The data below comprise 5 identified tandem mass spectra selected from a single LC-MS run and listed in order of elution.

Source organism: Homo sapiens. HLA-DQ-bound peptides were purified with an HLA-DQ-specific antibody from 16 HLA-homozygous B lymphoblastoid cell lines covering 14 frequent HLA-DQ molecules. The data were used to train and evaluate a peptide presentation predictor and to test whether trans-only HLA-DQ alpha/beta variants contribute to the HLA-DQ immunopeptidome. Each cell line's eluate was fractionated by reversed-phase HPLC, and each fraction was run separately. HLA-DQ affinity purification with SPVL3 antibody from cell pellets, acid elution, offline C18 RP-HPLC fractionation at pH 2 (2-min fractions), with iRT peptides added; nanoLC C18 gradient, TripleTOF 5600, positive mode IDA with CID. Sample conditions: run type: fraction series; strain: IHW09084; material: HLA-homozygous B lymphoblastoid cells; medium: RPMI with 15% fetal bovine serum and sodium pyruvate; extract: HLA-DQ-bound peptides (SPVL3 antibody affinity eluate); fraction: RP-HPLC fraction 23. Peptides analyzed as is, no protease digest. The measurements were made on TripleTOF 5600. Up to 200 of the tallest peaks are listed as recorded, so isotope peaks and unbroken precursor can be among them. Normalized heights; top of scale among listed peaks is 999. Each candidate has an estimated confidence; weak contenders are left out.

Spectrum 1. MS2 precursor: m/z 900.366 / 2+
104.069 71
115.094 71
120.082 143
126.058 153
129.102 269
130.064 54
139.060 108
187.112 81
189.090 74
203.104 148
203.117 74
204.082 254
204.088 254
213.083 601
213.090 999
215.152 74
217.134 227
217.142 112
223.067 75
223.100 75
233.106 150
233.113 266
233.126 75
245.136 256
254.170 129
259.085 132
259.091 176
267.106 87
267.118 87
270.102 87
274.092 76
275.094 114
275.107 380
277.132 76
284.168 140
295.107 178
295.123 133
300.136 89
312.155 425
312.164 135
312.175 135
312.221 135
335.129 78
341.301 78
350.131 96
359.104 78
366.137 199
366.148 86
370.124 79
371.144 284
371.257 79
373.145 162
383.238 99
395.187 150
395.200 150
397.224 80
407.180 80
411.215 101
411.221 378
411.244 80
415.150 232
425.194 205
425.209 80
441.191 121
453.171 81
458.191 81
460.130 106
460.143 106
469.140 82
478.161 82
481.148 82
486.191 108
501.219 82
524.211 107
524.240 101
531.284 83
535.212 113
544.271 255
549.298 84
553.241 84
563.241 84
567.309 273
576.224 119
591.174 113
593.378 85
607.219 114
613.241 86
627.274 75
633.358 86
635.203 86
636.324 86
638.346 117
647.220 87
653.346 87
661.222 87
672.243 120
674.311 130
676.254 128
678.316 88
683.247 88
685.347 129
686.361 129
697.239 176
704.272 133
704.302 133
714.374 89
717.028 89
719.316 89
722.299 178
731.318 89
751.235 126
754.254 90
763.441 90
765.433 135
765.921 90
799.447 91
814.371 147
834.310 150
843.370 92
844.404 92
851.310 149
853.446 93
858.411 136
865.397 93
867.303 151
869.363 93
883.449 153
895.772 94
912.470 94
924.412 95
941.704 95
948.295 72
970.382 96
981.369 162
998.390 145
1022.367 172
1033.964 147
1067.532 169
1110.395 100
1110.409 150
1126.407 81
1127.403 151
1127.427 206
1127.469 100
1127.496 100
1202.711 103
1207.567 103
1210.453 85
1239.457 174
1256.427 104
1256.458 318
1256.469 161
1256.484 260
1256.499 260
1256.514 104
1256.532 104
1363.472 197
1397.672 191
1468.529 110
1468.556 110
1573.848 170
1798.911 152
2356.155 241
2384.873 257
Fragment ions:
ion	m/z
immonium F	120.082
a2	217.134
y2	233.113
b2	245.136
y5	544.271
b6-H2O	704.272
b6	722.299
b7	869.363
b8-NH3	981.369
b8	998.390
b9-NH3	1110.409
b9	1127.427
b10-NH3	1239.457
b10	1256.484
b12	1468.556
Best candidate: MIENSM(ox)FEEEPDVVD - fairly high, 95%
PTMs: oxidation on M6; Calculated mass: 1798.7277 Da; Source protein: Leucyl-cystinyl aminopeptidase (LNPEP, Q9UIQ6); Order taken from the database: M1-I2, E3-M6, P11-D12, V14-D15

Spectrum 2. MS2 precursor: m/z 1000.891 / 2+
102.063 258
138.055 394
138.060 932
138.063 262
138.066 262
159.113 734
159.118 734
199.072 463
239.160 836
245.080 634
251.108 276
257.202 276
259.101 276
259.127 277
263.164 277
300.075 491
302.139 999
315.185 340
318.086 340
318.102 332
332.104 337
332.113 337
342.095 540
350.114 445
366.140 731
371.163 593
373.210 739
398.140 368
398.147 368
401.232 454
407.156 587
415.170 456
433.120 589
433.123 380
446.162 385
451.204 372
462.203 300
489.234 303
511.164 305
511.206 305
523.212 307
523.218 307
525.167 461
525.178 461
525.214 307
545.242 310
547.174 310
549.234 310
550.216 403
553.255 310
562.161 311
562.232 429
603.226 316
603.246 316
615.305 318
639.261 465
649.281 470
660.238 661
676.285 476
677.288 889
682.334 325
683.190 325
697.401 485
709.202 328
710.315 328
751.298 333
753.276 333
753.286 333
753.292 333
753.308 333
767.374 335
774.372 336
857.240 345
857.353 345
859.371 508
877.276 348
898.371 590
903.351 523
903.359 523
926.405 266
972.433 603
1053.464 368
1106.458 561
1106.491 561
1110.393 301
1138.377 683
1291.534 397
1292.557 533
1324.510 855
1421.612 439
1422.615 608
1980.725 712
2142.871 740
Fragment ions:
ion	m/z
a2	159.113
y2-H2O	245.080
b3	302.139
y3-H2O	332.113
y3	350.114
b5-H2O	545.242
y5-H2O	562.161
b6	677.288
y6	709.202
y7-H2O	877.276
b9	1106.491
b10	1292.557
y10	1324.510
b11	1421.612
b11 isotope	1422.615
Best candidate: SVDFNNWKDWEDDSDE - fairly high, 90%
PTMs: none; Calculated mass: 1999.7708 Da; Source protein: Prostaglandin E synthase 3 (PTGES3, Q15185); Order taken from the database: S1-D3, F4-N6, W7-D9, S14-E16

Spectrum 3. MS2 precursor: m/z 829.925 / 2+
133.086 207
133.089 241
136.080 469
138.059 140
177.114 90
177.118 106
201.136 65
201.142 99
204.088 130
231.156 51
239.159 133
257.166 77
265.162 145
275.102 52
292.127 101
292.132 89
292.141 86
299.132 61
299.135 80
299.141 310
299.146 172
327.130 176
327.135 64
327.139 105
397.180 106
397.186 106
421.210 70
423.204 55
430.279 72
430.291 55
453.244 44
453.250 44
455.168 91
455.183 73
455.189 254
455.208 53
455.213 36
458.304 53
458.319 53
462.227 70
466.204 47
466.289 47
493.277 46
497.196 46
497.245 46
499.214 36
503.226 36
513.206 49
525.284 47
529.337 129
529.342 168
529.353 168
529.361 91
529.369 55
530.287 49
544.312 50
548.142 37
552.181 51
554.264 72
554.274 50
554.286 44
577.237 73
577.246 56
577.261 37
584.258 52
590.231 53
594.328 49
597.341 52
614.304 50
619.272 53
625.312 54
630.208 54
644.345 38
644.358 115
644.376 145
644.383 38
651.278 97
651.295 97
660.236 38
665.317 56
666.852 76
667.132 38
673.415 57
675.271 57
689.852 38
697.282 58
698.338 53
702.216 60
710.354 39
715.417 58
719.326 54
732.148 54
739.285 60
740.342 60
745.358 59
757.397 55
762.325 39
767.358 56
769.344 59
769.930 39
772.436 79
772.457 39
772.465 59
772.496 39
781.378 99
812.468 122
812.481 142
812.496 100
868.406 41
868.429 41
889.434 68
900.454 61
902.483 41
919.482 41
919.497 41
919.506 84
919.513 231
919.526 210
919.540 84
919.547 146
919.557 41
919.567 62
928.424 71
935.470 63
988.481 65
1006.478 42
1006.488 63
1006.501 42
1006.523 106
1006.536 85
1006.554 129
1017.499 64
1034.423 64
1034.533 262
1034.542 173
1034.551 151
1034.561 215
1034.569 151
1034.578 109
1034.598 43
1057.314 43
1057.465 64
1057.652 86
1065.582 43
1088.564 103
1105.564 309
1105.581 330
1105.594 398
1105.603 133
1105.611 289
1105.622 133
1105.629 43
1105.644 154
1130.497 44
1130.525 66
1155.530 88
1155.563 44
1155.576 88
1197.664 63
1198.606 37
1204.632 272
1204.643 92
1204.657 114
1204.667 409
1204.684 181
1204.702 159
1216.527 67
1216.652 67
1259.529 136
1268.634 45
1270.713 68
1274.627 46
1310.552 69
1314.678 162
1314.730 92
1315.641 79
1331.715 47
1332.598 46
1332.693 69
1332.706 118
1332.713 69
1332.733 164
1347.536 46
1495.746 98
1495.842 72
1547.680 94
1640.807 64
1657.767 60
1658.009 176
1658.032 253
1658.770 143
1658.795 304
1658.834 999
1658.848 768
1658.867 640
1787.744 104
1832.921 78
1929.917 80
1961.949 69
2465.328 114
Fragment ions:
ion	m/z
y2-NH3	257.166
a2	299.141
b2	327.130
b3	455.189
y4	458.304
y5	529.342
b4	554.264
y11-NH3++	594.328
y6	644.376
y7	772.465
y8	919.540
y9	1034.561
y10-NH3	1088.564
y10	1105.603
b9	1130.525
y11	1204.667
y12-H2O	1314.730
y12	1332.733
parent	1658.848
Best candidate: YYQVADFKDALARV - fairly high, 90%
PTMs: none; Calculated mass: 1657.8464 Da; Source protein: Ribonuclease T2 (RNASET2, O00584); Order taken from the database: L11-V14

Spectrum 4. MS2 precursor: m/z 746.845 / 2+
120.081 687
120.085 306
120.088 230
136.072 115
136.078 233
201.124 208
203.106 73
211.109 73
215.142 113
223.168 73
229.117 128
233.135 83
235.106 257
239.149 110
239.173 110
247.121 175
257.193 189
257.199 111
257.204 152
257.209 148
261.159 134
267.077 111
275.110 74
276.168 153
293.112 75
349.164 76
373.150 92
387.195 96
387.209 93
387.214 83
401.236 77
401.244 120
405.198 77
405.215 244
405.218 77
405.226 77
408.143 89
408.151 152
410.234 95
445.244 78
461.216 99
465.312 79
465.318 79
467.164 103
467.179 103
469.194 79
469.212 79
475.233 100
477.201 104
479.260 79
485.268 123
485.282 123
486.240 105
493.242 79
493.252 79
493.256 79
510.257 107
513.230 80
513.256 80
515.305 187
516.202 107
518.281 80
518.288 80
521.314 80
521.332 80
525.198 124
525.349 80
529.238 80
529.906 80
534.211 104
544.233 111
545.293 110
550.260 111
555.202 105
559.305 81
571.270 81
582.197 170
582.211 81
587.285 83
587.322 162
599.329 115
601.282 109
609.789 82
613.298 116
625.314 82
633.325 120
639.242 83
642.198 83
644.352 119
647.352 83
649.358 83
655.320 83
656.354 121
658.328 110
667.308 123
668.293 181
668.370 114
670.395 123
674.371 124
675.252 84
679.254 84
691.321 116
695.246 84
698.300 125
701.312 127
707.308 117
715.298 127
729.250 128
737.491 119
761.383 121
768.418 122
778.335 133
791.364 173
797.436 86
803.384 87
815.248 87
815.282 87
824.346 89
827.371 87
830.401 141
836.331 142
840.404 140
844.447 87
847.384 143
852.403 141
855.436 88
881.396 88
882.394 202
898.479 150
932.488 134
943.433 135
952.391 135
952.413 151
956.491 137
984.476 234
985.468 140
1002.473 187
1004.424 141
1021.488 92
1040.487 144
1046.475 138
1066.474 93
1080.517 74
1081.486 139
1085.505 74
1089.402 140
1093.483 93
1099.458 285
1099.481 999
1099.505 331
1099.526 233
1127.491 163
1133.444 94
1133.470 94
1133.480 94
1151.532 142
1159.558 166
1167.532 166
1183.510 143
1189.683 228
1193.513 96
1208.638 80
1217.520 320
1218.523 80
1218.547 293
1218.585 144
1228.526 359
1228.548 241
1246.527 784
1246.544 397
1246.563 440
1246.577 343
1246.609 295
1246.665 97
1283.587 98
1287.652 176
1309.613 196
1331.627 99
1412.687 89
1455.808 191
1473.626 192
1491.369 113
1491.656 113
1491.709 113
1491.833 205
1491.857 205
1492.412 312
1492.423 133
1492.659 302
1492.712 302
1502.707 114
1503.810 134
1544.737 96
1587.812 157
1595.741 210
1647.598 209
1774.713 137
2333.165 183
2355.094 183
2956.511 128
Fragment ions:
ion	m/z
immonium F	120.081
immonium Y	136.078
y2-H2O	229.117
b2	276.168
b3-H2O	387.209
b3	405.215
b9++	550.260
b5-H2O	587.322
b7	855.436
b8	984.476
b9-H2O	1081.486
b9	1099.505
y10	1217.520
y10 isotope	1218.523
b10-H2O	1228.548
b10	1246.563
Best candidate: FKELSSYEDFLD - fairly high, 90%
PTMs: none; Calculated mass: 1491.6769 Da; Source protein: Leucyl-cystinyl aminopeptidase (LNPEP, Q9UIQ6); Order taken from the database: F1-K2, L4-Y7, L11-D12

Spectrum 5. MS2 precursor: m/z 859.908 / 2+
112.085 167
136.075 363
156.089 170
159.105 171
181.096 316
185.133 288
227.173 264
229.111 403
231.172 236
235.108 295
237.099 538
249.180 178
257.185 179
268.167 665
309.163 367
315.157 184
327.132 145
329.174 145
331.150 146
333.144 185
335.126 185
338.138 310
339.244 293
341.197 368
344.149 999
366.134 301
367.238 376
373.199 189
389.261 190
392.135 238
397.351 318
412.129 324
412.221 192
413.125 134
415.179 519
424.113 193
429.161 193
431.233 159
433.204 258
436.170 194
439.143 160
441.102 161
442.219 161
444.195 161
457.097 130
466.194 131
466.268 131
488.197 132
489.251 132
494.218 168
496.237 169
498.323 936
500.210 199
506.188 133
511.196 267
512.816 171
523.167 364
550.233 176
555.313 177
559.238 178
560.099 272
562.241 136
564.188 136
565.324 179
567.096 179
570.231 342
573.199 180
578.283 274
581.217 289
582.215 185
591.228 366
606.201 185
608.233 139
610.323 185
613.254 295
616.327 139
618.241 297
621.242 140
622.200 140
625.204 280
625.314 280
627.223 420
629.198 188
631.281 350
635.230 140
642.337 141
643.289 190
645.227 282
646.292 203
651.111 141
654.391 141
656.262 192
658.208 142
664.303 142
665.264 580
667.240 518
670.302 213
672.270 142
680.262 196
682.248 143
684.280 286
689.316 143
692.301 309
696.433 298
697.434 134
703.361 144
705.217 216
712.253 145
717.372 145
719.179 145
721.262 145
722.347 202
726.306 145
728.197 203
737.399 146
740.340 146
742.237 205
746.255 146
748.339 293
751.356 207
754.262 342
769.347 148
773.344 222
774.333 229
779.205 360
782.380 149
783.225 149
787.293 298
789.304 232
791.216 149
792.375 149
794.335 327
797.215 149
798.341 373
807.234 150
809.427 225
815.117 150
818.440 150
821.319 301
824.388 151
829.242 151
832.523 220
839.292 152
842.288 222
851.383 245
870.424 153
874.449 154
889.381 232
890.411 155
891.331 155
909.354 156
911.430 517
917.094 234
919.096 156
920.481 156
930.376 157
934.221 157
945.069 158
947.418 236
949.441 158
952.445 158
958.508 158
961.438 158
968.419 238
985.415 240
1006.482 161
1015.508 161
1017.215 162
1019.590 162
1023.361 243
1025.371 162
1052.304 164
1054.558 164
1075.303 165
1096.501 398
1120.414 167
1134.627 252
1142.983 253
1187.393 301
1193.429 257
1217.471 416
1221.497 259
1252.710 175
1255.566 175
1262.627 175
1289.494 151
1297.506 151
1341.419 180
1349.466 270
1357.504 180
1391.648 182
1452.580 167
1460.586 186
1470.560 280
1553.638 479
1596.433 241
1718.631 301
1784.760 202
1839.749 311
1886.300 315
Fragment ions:
ion	m/z
immonium Y	136.075
y2	231.172
b3	344.149
b4	415.179
y5	498.323
y7	696.433
y7 isotope	697.434
b7	794.335
parent-NH3++	851.383
b8-H2O	891.331
b8	909.354
y10	1054.558
b11	1221.497
Best candidate: DDIAYSEDNPTPGIVI - fairly high, 90%
PTMs: none; Calculated mass: 1717.8047 Da; Source protein: Legumain (LGMN, Q99538); Order taken from the database: D1-I3, Y5-S6, P10-T11, P12-I14, V15-I16